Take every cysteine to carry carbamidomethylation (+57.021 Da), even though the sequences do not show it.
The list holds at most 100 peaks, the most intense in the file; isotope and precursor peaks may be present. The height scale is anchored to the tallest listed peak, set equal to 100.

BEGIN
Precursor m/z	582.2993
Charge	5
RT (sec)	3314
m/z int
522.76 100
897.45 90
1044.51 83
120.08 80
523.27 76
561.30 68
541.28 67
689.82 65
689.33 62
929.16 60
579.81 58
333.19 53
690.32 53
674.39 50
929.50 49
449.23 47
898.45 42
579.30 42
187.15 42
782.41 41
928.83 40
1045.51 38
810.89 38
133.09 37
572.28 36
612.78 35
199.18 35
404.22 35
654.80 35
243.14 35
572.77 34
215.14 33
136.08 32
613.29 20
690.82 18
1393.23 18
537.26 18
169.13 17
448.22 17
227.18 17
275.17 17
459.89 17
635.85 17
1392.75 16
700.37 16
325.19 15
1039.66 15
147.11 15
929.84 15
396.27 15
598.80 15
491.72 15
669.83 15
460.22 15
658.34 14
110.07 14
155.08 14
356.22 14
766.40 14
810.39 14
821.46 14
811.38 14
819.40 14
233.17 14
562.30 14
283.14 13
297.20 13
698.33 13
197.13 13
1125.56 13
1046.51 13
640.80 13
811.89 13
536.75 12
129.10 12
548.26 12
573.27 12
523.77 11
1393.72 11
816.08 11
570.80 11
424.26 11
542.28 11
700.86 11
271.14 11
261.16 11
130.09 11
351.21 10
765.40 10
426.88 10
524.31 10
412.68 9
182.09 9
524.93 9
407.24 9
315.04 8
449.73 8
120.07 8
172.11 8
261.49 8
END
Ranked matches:
1) QATISAPHM[Oxidation]HAYALELLFDQLHEGAK: 0.90
Modifications: oxidation on M9; Formula: C130H199N35O39S; Calculated mass: 2906.4385 Da; Mass error: +7.4 ppm; Share of listed intensity explained: 64%; Backbone bonds with an ion: 11 of 25; Protein's organism: Homo sapiens; Neutral mass: 2906.460 Da; Residues whose order the peaks leave open: Q1-A13, Q20-L21, G24-A25
Fragment ions:
y1+ +K	147.11
y3+ +GA	275.17
y4+ +E	404.22
y5+ +H	541.28
y5++	271.14
y7+ +QL	782.41
y8+ +D	897.45
y8++	449.23
y9+ +F	1044.51
y9++	522.76
y10++ +L	579.30
y11++ +L	635.85
y12++ +E	700.37
b13++	698.33
b15++ +LE	819.40
y1-H2O+	129.10
y1-NH3+	130.09
y7-NH3+	765.40
y10-NH3++	570.80
b2-H2O+	182.09
b3-H2O+	283.14
b10-H2O++	536.75
b11-H2O++	572.28
b11-NH3++	572.77
b13-H2O++	689.33
b13-NH3++	689.82
b15-H2O++	810.39
b15-NH3++	810.89
a2+	172.11
TI-CO internal	187.15
TI-H2O internal	197.13
LL-CO internal	199.18
TI internal	215.14
LL internal	227.18
LF-CO internal	233.17
LE internal	243.14
LF internal	261.16
LEL internal	356.22
immonium H	110.07
immonium F	120.08
immonium Y	136.08
y9++ isotope	523.27
y9++ 2nd isotope	523.77
y5+ isotope	542.28
b11-NH3++ isotope	573.27
y10++ isotope	579.81
b13-NH3++ isotope	690.32
b13-NH3++ 2nd isotope	690.82
b15-NH3++ isotope	811.38
b15-NH3++ 2nd isotope	811.89
y8+ isotope	898.45
y9+ isotope	1045.51
y9+ 2nd isotope	1046.51

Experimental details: Sample source (organism): Homo sapiens. Fragmentation used: HCD.